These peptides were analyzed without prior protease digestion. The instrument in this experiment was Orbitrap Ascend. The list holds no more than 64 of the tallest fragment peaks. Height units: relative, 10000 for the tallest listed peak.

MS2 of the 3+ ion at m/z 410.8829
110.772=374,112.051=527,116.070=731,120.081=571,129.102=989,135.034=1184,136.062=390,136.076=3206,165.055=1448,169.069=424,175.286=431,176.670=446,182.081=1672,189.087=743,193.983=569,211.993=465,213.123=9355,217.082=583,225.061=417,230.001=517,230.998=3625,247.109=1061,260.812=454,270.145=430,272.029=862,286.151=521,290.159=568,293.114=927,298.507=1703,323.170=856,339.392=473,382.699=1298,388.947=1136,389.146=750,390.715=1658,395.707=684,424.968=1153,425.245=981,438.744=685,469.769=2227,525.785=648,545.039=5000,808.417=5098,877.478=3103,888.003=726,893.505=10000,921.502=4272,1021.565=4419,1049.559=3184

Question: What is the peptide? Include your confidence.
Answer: REHRQTIQY
Chance of being right: 99%

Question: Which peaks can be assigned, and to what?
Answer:
| m/z | ion |
|---|---|
| 182.08 | y1 |
| 286.15 | b2 |
| 290.16 | b4^2 |
| 808.42 | b6 |
| 921.50 | b7 |
| 1049.56 | b8 |
| 293.11 | y2-NH3 |
| 395.71 | b6-H2O^2 |
| 893.51 | a7 |
| 1021.57 | a8 |
| 136.08 | imm(Y) |

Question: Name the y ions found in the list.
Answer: y1.

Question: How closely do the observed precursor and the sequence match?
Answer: The computed m/z is 410.8828; the error is therefore +0.3 ppm.

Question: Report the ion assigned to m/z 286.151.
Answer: m/z 286.151 is due to b2, that is, the first 2 residues (RE), charge 1+.

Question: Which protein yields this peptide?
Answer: RNA cytidine acetyltransferase (NAT10, Q9H0A0), residues 362 to 370.